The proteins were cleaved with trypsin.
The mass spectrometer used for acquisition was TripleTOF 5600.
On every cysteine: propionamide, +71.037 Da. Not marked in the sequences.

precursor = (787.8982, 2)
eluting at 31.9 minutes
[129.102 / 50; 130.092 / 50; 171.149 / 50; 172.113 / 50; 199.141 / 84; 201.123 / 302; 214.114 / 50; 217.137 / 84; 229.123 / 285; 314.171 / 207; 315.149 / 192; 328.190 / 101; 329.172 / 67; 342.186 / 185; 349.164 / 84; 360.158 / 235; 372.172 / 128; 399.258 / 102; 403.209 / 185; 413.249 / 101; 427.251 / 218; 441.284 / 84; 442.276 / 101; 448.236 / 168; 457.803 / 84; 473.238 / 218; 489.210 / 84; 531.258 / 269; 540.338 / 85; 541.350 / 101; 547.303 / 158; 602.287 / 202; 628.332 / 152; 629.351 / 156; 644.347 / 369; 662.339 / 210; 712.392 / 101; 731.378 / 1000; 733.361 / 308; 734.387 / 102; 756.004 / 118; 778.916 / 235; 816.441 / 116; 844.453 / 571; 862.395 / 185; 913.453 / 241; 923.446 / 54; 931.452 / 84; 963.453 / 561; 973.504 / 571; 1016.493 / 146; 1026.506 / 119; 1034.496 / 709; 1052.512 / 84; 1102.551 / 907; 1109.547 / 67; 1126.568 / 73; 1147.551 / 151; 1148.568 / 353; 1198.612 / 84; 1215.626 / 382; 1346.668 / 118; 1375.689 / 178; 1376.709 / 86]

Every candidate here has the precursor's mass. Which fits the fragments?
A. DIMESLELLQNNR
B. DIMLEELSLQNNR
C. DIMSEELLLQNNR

Option: B; peptide: DIMLEELSLQNNR. Series b and y, matched ions: 8 for A, 13 for B and 7 for C.

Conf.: 99%
Peaks accounted for:
- 201.12: a2
- 360.16: b3
- 372.17: internal LEE
- 403.21: y3
- 473.24: b4
- 531.26: y4
- 602.29: b5
- 644.35: y5
- 731.38: y6
- 844.45: y7
- 931.45: b8
- 973.50: y8
- 1026.51: b9-H2O
- 1102.55: y9
- 1198.61: y10-NH3
- 1215.63: y10
- 1346.67: y11